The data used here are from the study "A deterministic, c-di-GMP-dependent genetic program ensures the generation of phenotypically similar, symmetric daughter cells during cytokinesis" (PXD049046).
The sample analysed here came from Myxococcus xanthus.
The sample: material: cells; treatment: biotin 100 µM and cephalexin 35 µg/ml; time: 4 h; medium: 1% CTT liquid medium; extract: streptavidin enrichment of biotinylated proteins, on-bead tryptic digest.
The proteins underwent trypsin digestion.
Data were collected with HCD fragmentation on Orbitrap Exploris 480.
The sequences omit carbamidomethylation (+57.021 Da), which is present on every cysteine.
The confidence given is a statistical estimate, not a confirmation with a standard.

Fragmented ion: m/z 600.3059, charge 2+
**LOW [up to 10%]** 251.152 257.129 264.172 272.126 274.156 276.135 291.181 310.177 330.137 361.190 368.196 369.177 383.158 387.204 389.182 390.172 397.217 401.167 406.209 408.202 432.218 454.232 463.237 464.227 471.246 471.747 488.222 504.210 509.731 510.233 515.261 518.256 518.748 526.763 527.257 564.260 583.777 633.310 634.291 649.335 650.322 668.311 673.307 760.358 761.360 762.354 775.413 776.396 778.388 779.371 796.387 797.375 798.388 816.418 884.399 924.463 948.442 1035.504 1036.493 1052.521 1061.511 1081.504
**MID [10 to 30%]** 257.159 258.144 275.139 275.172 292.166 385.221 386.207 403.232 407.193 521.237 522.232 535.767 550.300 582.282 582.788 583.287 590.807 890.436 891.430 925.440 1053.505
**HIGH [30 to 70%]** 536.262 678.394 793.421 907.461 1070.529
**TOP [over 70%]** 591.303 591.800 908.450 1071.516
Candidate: KYN(deam)DKFQQK (prob. 65%); alternatively KYNDKFQQK isolated at M+1 (prob. 35%)
The 1 Da shift has two readings: isotope or deamidation.
Fragment matches, taking the likeliest candidate: 908.450: y7, 591.800: prec-NH3²⁺, 1071.516: y8, 591.303: prec-H2O²⁺, 793.421: y6, 536.262: y8²⁺, 678.394: y5, 292.166: b2, 407.193: b3, 258.144: y2-NH3, 1053.505: b8, 550.300: y4, 925.440: b7, 275.172: y2, 891.430: y7-NH3, 890.436: y7-H2O, 257.159: y2-H2O, 386.207: y3-NH3, 385.221: y3-H2O, 403.232: y3, 275.139: b2-NH3, 797.375: b6, 527.257: b8²⁺, 779.371: b6-H2O, 274.156: b2-H2O, 650.322: b5, 389.182: b3-H2O, 518.748: b8-NH3²⁺, 776.396: y6-NH3, 518.256: b8-H2O²⁺, 397.217: y6²⁺, 504.210: b4-H2O, 276.135: internal FQ, 1035.504: b8-H2O, 264.172: a2, 775.413: y6-H2O, 390.172: b3-NH3